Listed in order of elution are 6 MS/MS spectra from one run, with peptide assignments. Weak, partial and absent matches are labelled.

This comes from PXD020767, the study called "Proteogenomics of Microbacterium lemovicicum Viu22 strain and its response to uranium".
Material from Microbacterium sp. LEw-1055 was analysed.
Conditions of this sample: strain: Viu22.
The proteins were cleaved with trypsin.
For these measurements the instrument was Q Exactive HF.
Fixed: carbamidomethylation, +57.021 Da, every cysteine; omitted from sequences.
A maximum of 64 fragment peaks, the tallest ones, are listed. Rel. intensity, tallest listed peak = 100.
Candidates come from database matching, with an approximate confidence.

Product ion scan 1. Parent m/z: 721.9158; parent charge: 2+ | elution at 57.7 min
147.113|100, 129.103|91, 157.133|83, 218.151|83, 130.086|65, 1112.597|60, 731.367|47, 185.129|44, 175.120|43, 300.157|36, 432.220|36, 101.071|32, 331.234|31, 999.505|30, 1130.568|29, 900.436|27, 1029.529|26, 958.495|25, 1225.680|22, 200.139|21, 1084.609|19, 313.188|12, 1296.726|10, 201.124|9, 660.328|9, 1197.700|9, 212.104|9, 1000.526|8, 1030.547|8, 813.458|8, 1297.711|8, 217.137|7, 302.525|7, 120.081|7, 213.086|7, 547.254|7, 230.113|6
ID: LADLESRDVLLAK (99%)
Mods: none
Calculated monoisotopic mass: 1441.8140 Da
Precursor mass error: +2.1 ppm
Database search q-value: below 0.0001
Neutral mass: 1441.817 Da
Peak labels: y1 at 147.113, y1-H2O at 129.103, a2 at 157.133, y2 at 218.151, y1-NH3 at 130.086, b10 at 1112.597, b2 at 185.129, b3 at 300.157, y3 at 331.234, b9 at 999.505, b8 at 900.436, b11 at 1225.680, y2-H2O at 200.139, a10 at 1084.609, b12 at 1296.726, y2-NH3 at 201.124
Likely interfering peptide: AIQTANIALDAADR [z=2] - y1 at 175.120, b3 at 313.188, y4 at 432.220, y6 at 660.328, y7 at 731.367, y9 at 958.495, y10 at 1029.529

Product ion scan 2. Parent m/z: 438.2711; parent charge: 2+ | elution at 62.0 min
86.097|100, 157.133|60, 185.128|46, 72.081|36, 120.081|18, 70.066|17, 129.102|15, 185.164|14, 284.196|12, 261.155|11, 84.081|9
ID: ALVLAFNK (90%)
Mods: none
Calculated monoisotopic mass: 874.5276 Da
Precursor mass error: +0.0 ppm
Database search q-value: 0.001
Neutral mass: 874.528 Da
Peak labels: L/I immonium at 86.097, a2 at 157.133, b2 at 185.128, V immonium at 72.081, F immonium at 120.081, y1-H2O at 129.102, b3 at 284.196, y2 at 261.155, K-NH3 immonium at 84.081

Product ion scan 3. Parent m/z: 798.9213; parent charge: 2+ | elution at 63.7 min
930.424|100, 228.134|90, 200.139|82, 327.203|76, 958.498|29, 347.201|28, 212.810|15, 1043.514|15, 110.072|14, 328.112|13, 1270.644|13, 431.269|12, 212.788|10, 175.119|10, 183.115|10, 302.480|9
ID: NIVVQIPGQADDATR (90%)
Mods: none
Calculated monoisotopic mass: 1595.8267 Da
Precursor mass error: +0.8 ppm
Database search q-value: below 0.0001
Neutral mass: 1595.828 Da
Peak labels: y9 at 930.424, b2 at 228.134, a2 at 200.139, b3 at 327.203, y3 at 347.201, y10 at 1043.514, y12 at 1270.644, y1 at 175.119

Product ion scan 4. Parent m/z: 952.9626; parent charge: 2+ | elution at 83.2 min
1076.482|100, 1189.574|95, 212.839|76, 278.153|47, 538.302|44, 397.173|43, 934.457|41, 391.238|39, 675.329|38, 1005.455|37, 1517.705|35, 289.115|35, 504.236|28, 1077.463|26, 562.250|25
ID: SSNVNTIIAATEAEAEER (90%)
Mods: none
Calculated monoisotopic mass: 1903.9123 Da
Precursor mass error: -0.9 ppm
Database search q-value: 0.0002
Neutral mass: 1903.911 Da
Peak labels: y10 at 1076.482, y11 at 1189.574, y9 at 1005.455, b3 at 289.115, y4 at 504.236

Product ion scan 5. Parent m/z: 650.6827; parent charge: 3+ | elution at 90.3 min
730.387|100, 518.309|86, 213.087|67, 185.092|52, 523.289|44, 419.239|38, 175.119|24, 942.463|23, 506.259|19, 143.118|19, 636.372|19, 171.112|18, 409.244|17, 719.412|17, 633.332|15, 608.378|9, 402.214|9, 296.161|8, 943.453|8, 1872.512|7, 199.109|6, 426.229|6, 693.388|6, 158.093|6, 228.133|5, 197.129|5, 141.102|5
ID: VAPPTINITTPDPDVPFR (90%)
Mods: none
Calculated monoisotopic mass: 1949.0258 Da
Precursor mass error: +0.2 ppm
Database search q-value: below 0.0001
Neutral mass: 1949.026 Da
Peak labels: y6 at 730.387, y4 at 518.309, internal-PD at 213.087, internal-PD-CO at 185.092, internal-PPTIN at 523.289, y3 at 419.239, y1 at 175.119, y8 at 942.463, a2 at 143.118, internal-PPTINI at 636.372, b2 at 171.112, internal-PPTI at 409.244, y5 at 633.332, y3-NH3 at 402.214, internal-PPT at 296.161, internal-PT at 199.109, b7 at 693.388, y1-NH3 at 158.093, internal-IN at 228.133, internal-VP at 197.129

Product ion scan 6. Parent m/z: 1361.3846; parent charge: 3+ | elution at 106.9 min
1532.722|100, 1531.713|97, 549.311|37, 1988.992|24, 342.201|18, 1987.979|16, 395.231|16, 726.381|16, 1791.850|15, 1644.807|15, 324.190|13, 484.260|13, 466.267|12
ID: ELVAAQNVVANTAAKPIKEFPVFLPYSQQTYDFVAGR (60%)
Neutral mass: 4081.132 Da
Peak labels: y13 M+1 at 1532.722, y13 at 1531.713, y5 at 549.311, y17 M+1 at 1988.992, b3 at 342.201, y17 at 1987.979, b4-H2O at 395.231, b7 at 726.381, y15 at 1791.850, y14 at 1644.807, b3-H2O at 324.190, b5-H2O at 466.267